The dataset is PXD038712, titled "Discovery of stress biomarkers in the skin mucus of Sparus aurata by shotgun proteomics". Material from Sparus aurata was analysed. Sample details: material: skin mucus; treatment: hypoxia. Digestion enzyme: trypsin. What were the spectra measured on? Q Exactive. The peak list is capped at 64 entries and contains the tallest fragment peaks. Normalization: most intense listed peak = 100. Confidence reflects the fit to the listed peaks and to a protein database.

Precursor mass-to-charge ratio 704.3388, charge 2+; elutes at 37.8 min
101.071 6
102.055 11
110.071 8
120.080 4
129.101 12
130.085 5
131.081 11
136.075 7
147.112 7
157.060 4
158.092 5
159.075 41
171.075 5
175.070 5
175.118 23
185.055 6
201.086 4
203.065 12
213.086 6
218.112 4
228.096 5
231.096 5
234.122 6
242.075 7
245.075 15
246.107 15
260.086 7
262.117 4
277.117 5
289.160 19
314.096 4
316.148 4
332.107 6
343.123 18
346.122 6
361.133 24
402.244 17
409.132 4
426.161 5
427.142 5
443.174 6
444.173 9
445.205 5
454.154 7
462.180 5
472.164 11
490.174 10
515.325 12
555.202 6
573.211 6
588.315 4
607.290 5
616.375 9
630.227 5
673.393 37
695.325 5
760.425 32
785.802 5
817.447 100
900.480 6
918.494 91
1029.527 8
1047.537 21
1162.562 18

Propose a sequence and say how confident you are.
TGSDETGSGTLLNR
Confidence: 0.99

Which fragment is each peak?
817.447 → y8
918.494 → y9
159.075 → b2
673.393 → y6
760.425 → y7
361.133 → b4
175.118 → y1
1047.537 → y10
289.160 → y2
343.123 → b4-H2O
1162.562 → y11
402.244 → y3
246.107 → b3
245.075 → int. DE
203.065 → int. SD
515.325 → y4
131.081 → a2
102.055 → imm(E)
472.164 → b5-H2O
490.174 → b5
616.375 → y5
1029.527 → y10-H2O
260.086 → int. GSD
242.075 → int. GSD-H2O
573.211 → b6-H2O
332.107 → int. SDE
213.086 → int. ET-H2O
346.122 → int. DET
185.055 → int. SD-H2O
900.480 → y9-H2O
228.096 → b3-H2O
462.180 → a5
231.096 → int. ET
158.092 → y1-NH3
630.227 → b7-H2O
175.070 → int. SD-CO
695.325 → precursor-H2O 2+
314.096 → int. SDE-H2O
218.112 → a3

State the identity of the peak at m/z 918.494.
You are looking at y9 at m/z 918.494, which corresponds to the last 9 residues (TGSGTLLNR), charge 1+.